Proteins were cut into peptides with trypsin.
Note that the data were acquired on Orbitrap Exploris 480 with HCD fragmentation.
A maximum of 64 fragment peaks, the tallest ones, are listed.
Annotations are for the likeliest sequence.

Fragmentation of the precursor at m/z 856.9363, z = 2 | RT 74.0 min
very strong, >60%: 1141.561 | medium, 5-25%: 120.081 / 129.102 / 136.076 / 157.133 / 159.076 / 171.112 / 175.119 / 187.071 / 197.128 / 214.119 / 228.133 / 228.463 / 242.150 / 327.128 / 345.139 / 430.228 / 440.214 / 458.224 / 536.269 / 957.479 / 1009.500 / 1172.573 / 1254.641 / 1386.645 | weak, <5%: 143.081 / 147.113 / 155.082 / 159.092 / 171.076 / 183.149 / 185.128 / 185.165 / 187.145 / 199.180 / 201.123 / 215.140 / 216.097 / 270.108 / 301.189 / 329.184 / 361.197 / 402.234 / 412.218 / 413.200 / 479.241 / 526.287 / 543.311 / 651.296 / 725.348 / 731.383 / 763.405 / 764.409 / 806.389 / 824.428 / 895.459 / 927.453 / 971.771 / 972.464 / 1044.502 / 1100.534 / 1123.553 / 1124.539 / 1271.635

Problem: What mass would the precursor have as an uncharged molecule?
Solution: Computed: 1711.858 Da. Method: (m/z − 1.00728) × 2.

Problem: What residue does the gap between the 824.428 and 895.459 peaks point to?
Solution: The residue mass of alanine (A) is 71.037, which matches the gap of 71.031.

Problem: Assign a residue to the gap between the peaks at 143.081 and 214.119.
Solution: Gap 71.038: alanine (A), residue mass 71.037.

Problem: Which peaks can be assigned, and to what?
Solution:
ion	m/z
y1	175.12
y6	725.35
y7	824.43
y8	895.46
y9	1009.50
y10	1172.57
y11	1271.64
y12	1386.65
b2	143.08
b3	214.12
F immonium	120.08
Y immonium	136.08

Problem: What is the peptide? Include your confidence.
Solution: AAALDVYNAVSTSFQR (secure)
Likely interfering peptide: ESAGLIPSPELQEWR/2 at m/z 856.44, with b4 345.14, y2 361.20, b5 458.22, y5 731.38, y7 957.48, y8 1044.50, y9 1141.56, y10 1254.64